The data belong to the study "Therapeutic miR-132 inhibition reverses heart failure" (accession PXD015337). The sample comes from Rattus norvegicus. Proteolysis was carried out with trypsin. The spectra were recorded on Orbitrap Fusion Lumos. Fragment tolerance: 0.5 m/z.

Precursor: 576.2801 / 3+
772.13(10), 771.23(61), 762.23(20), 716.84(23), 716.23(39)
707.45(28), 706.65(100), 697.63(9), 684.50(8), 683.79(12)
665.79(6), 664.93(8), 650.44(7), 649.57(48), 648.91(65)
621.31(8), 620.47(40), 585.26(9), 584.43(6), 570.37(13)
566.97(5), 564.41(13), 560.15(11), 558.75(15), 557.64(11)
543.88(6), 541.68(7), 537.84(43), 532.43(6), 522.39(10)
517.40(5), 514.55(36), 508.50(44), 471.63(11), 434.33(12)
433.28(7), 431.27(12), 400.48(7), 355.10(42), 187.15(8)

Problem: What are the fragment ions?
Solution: 584.43 -> y(5), 400.48 -> y(7)^2, 522.39 -> y(9)^2, 620.47 -> y(11)^2, 648.91 -> y(12)^2, 433.28 -> y(12)^3, 706.65 -> y(13)^2, 471.63 -> y(13)^3, 771.23 -> y(14)^2, 514.55 -> y(14)^3, 187.15 -> b(2), 431.27 -> b(4), 585.26 -> b(6), 508.50 -> b(10)^2, 697.63 -> y(13)-18^2, 570.37 -> parent-18^3

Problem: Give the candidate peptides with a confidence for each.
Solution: DAEDGPVEDSKPKPSR
How sure: 0.99
Other contenders: none close

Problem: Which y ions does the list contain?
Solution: y5, y7, y9, y11, y12, y13 and y14.

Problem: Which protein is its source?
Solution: Troponin T, cardiac muscle (Tnnt2, P50753), residues 65 to 80.